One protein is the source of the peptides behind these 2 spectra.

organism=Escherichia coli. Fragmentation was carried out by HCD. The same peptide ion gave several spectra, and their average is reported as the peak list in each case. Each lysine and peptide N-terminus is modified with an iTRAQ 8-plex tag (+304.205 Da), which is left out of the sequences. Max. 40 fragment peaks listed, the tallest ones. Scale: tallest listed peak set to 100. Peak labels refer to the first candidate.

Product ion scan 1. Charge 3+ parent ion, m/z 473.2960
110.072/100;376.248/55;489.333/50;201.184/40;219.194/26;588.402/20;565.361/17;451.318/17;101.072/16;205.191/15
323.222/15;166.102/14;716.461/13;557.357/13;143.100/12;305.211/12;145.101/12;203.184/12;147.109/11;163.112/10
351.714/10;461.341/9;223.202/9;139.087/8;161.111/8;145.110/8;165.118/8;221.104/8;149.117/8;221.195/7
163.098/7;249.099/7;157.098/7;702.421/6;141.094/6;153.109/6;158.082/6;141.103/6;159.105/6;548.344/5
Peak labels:
  451.318 y1+
  565.361 y2+
  702.421 y3+
  351.714 y3++
  376.248 b1+
  489.333 b2+
  588.402 b3+
  716.461 b4+
  461.341 a2+
  101.072 Imm-Q
  110.072 Imm-H
  305.211 cleaved tag
What it could be:
1. ALVQHNK: 99%

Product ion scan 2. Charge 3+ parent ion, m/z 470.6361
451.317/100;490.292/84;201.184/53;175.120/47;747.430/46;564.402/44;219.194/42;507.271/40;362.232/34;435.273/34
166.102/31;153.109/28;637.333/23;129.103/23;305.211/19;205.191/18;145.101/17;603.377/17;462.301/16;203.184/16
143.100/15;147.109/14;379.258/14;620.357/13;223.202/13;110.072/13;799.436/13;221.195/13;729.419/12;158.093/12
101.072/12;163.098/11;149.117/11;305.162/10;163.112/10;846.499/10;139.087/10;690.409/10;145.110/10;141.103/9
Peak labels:
  451.317 y1+
  564.402 y2+
  362.232 b1+
  490.292 b2+
  603.377 b3+
  690.409 b4+
  747.430 b5+
  846.499 b6+
  729.419 b5-H2O+
  462.301 a2+
  101.072 Imm-Q
  305.211 cleaved tag
What it could be:
1. GQLSGVIK: 99%

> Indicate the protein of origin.
Periplasmic chaperone PpiD (ppiD, P0ADY1).

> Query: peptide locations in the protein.
GQLSGVIK (336-343), ALVQHNK (488-494).

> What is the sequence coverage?
Sequence coverage: 15/623 residues, 2%.